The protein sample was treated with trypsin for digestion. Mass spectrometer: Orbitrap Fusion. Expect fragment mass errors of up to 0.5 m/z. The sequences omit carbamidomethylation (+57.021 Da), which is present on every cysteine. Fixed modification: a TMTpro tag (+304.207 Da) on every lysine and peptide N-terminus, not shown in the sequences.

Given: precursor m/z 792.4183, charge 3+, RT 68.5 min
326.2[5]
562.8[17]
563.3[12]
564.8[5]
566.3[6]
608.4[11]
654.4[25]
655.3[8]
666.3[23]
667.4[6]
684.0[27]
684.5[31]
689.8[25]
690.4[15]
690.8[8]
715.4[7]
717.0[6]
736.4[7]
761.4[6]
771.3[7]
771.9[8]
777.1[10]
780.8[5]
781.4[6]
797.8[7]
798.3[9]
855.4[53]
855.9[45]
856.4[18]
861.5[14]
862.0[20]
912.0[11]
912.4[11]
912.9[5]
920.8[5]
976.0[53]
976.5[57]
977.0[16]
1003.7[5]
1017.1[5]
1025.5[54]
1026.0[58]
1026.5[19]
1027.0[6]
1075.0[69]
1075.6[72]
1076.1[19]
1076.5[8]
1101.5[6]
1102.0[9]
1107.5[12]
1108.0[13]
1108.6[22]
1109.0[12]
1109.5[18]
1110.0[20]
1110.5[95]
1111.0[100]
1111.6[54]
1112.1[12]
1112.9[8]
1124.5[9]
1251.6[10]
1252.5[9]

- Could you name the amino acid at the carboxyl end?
  It is histidine (H).

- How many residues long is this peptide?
  Residues: 15.

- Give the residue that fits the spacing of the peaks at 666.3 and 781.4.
  The match is aspartate (D): gap 115.1, residue mass 115.0.

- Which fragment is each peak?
  326.2 -> y3, 666.3 -> y6, 781.4 -> y7, 715.4 -> y10^2, 861.5 -> y12^2, 654.4 -> b3, 689.8 -> b6^2, 798.3 -> b8^2, 855.4 -> b9^2, 912.0 -> b10^2, 976.5 -> b11^2, 1026.0 -> b12^2, 1075.6 -> b13^2, 1111.0 -> b14^2, 655.3 -> b3+i, 667.4 -> y6+i

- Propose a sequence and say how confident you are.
  AYDYEKSEDLQVVAH 99%